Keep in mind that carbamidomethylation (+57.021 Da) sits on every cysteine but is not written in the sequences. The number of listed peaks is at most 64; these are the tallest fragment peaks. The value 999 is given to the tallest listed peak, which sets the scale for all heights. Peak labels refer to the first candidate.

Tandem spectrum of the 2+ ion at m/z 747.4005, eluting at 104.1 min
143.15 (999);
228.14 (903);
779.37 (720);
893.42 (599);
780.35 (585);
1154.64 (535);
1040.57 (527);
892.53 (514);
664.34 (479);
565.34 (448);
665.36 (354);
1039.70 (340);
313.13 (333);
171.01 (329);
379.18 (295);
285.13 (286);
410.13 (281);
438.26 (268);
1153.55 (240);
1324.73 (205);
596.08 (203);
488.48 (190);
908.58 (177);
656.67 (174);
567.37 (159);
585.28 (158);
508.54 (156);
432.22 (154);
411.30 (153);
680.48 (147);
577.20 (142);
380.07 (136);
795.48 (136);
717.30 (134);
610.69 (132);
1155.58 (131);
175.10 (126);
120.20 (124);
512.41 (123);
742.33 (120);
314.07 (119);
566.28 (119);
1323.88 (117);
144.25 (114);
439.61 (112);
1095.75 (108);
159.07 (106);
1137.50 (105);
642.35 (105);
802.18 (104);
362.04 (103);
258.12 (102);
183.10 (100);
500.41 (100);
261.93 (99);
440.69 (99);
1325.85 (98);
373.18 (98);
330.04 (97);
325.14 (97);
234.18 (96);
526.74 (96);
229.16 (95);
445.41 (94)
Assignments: 175.10 y1 | 379.18 y3 | 565.34 y4 | 664.34 y5 | 779.37 y6 | 892.53 y7 | 1039.70 y8 | 1153.55 y9 | 577.20 y9²⁺ | 171.01 b2 | 228.14 b3 | 438.26 b5-NH3 | 585.28 b6-NH3 | 1154.64 b11-H2O | 143.15 a2 | 120.20 F immonium | 159.07 W immonium | 566.28 y4 M+1
Best hit: AVGLNFIDVWGFR [99%]
Mods: none | Chemical formula: C72H104N18O17 | Calculated mass: 1492.7827 Da | Precursor error: +2.5 ppm | Share of listed intensity explained: 47% | Order not shown by the fragments: A1-V2, G11-F12

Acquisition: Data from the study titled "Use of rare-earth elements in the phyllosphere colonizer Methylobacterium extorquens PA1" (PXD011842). Sample species: Methylorubrum extorquens PA1. Sample details: strain: PA1; material: bacterial cells. The proteins were cleaved with trypsin. Fragmentation was carried out by HCD, with Orbitrap Fusion as the instrument. MS2 resolution: low (0.5 m/z tolerance).